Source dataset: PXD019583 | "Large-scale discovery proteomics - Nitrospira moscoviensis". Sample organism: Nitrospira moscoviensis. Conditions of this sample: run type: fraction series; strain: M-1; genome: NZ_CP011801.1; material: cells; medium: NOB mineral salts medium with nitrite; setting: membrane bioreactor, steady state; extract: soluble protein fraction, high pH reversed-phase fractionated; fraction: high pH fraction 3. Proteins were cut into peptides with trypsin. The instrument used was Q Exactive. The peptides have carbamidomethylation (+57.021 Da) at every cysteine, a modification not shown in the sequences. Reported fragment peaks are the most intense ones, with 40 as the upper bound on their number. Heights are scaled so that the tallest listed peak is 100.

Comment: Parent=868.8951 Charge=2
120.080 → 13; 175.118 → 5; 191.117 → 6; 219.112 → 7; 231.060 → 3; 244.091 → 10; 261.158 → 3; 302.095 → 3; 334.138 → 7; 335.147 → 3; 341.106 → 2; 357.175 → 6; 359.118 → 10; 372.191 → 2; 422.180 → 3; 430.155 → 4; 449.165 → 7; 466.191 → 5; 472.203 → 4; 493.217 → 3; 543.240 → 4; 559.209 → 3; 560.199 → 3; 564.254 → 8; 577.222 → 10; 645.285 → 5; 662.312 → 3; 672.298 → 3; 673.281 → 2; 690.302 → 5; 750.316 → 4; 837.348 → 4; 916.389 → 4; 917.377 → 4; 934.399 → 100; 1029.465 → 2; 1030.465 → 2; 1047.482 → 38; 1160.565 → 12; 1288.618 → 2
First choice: FADDQILPSGEAASCR
Confidence: very high, 99%
Mods: only the fixed ones
Calculated monoisotopic mass: 1735.7835 Da
Precursor error: -4.5 ppm
Explained intensity: 94%
Backbone bonds with an ion: 13 of 15
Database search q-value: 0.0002
Order not fixed by the main ion series: F1-A2, G10-E11
Ion assignments:
120.080 Imm-F
175.118 y1
191.117 a2
219.112 b2
231.060 int. DD
244.091 int. DQ
302.095 int. ADD
334.138 b3
335.147 y2
357.175 int. DQI
359.118 int. DDQ
422.180 y3
430.155 int. ADDQ
449.165 b4
472.203 int. DDQI
493.217 y4
559.209 b5-H2O
560.199 b5-NH3
564.254 y5
577.222 b5
662.312 a6
672.298 b6-H2O
673.281 b6-NH3
690.302 b6
750.316 y7
837.348 y8
916.389 y9-H2O
917.377 y9-NH3
934.399 y9
1029.465 y10-H2O
1030.465 y10-NH3
1047.482 y10
1160.565 y11
1288.618 y12